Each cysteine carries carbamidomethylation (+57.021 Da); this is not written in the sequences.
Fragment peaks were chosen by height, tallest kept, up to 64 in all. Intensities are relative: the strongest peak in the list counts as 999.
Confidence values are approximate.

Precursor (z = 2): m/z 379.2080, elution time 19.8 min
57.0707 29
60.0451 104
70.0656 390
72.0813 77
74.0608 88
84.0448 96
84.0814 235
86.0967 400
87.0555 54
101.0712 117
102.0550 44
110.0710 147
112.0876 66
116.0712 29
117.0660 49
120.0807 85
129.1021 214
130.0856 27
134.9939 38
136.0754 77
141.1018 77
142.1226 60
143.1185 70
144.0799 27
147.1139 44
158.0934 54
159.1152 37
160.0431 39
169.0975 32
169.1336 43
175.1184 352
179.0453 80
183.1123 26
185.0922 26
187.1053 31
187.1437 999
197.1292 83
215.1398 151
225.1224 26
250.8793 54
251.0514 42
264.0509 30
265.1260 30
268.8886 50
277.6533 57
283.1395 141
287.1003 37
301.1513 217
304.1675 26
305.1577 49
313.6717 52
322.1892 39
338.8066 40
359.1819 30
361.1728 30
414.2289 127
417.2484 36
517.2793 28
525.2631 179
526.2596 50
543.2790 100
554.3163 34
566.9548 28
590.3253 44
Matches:
1. TIELD[Dehydrated]GK | high, 85%
Modified residues: dehydration on D5 | Chemical formula: C33H56N8O12 | Precursor mass error: -0.4 ppm | Matched intensity: 49% | Cleavages seen: 3 of 6 | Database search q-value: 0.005 | Precursor neutral mass: 756.401 Da | Order not shown by the fragments: T1-I2, E3-L4, D5-G6
Labelled peaks: 147.1139 (y1); 301.1513 (y3); 543.2790 (y5); 215.1398 (b2); 129.1021 (y1-H2O); 130.0856 (y1-NH3); 283.1395 (y3-H2O); 525.2631 (y5-H2O); 197.1292 (b2-H2O); 74.0608 (a1); 187.1437 (a2); 84.0448 (imm E-H2O); 84.0814 (imm K-NH3); 86.0967 (imm L/I); 102.0550 (imm E)

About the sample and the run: The sample derives from Mus musculus. The study asks how diabetes changes the retinal proteome and O-glycoproteome in mice. Retinas from streptozotocin-induced diabetic and vehicle-treated control mice were taken 12 weeks after injection and analysed by global GeLC-MS/MS proteomics, with a separate O-glycan enriched workflow. Experimental condition: strain: C57BL/6J; material: retina; extract: global proteome (no glycan enrichment). The proteins were cleaved with trypsin. Setup: LTQ Orbitrap Velos, HCD.